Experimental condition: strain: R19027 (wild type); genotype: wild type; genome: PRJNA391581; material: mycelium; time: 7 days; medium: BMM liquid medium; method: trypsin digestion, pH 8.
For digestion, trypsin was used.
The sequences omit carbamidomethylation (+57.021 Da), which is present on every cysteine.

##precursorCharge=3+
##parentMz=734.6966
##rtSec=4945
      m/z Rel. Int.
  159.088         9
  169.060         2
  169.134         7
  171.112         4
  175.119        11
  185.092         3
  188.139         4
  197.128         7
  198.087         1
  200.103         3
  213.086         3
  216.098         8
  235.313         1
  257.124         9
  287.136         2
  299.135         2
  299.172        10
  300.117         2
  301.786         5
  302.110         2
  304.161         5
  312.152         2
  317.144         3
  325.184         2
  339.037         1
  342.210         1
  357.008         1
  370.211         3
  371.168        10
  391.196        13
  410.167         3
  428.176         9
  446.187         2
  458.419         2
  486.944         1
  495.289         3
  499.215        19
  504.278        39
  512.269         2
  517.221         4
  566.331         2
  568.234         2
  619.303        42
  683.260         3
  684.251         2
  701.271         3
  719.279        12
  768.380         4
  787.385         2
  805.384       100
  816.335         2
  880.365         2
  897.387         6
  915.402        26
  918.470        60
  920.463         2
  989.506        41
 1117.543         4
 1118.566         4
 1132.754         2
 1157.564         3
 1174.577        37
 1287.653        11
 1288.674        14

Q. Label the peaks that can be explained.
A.
ion	m/z
y1 +R	175.119
y2 +E	304.161
y3 +S	391.196
y4 +L	504.278
y5 +D	619.303
y6 +W	805.384
y7 +L	918.470
y8 +A	989.506
y9 +Q	1117.543
y10 +G	1174.577
y11 +L	1287.653
b4	446.187
b5 +A	517.221
b7 +SD	719.279
b8 +P	816.335
b9 +V	915.402
y2-NH3	287.136
y6-H2O	787.385
y10-NH3	1157.564
b2-H2O	213.086
b3-H2O	300.117
b4-H2O	428.176
b5-H2O	499.215
b7-H2O	701.271
b9-H2O	897.387
internal PV-CO	169.134
internal LG	171.112
internal PV	197.128
internal SQ-H2O	198.087
internal QA	200.103
internal SQ	216.098
internal GQA	257.124
internal TSQ-H2O	299.135
internal LGQ	299.172
internal WD	302.110
internal DPV	312.152
internal TSQ	317.144
internal PVLGQ	495.289
internal PVLGQA	566.331

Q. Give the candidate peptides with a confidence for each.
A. ETSQASDPVLGQALWDLSER
Confidence in the match: firm, 99%

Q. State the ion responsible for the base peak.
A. The peak at m/z 805.384 belongs to y6, i.e. the last 6 residues (WDLSER), charge 1+.

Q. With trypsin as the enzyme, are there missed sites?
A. None were missed.

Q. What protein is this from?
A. Uncharacterized protein (SMACR_03183, A0A8S8ZYU0), residues 297 to 316.